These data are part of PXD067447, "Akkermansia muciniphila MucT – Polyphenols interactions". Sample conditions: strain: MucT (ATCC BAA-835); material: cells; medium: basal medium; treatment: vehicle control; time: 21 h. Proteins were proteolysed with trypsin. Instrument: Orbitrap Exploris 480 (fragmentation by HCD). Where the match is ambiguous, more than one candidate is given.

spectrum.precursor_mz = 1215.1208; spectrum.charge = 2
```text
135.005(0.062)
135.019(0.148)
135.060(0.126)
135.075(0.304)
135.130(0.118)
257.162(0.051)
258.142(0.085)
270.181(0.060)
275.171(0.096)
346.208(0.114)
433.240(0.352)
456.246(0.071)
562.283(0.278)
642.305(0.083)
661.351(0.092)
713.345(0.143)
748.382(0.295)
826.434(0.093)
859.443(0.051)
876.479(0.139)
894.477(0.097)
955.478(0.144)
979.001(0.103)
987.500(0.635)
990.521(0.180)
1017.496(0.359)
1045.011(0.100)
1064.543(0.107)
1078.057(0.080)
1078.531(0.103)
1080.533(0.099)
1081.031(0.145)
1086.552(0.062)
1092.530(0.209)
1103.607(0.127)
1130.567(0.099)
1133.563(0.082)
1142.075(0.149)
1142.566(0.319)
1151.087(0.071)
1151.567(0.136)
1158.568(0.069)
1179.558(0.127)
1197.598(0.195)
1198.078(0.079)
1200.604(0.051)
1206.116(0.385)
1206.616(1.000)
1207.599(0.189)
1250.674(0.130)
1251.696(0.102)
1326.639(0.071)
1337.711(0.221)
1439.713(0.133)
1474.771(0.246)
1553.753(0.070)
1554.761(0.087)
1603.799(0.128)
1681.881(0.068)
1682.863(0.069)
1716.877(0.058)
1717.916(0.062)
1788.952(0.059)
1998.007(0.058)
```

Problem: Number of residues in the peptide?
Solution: Residue count: 23.

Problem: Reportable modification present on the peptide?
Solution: No.

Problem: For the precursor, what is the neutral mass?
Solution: Taking the proton mass 1.00728 off the m/z and then multiplying by 2 gives 2428.227 Da.

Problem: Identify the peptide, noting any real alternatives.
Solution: LGVADGEALEHSFLNKSVESAQK
Confidence: very high, 99%

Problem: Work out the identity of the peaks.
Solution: 275.171 (y2 +QK); 346.208 (y3 +A); 433.240 (y4 +S); 562.283 (y5 +E); 661.351 (y6 +V); 748.382 (y7 +S); 876.479 (y8 +K); 990.521 (y9 +N); 1103.607 (y10 +L); 1250.674 (y11 +F); 1337.711 (y12 +S); 1474.771 (y13 +H); 1603.799 (y14 +E); 1716.877 (y15 +L); 894.477 (y16++ +A); 987.500 (y18++ +GE); 1045.011 (y19++ +D); 1080.533 (y20++ +A); 1158.568 (y22++ +GV); 270.181 (b3 +LGV); 456.246 (b5 +AD); 642.305 (b7 +GE); 713.345 (b8 +A); 826.434 (b9 +L); 955.478 (b10 +E); 1092.530 (b11 +H); 1179.558 (b12 +S); 1326.639 (b13 +F); 1439.713 (b14 +L); 1553.753 (b15 +N); 1681.881 (b16 +K); 1142.075 (b22++); 257.162 (y2-H2O); 258.142 (y2-NH3); 859.443 (y8-NH3); 979.001 (y18-NH3++); 1133.563 (b22-NH3++); 1064.543 (a11); 1151.567 (a12); 1206.116 (parent-H2O++); 1206.616 (parent-NH3++); 1081.031 (y20++ isotope); 1554.761 (b15 isotope)

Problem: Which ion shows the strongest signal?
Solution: Peak m/z 1206.616 -> parent-NH3++: the whole peptide after loss of ammonia.

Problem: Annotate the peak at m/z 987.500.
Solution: At m/z 987.500 the ion is y18++, which denotes the last 18 residues (GEALEHSFLNKSVESAQK), charge 2+.

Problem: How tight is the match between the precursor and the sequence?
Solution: The m/z calculates to 1215.1190, so the error is +1.5 ppm.

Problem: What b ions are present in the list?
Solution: b3, b5, b7, b8, b9, b10, b11, b12, b13, b14, b15, b16 and b22.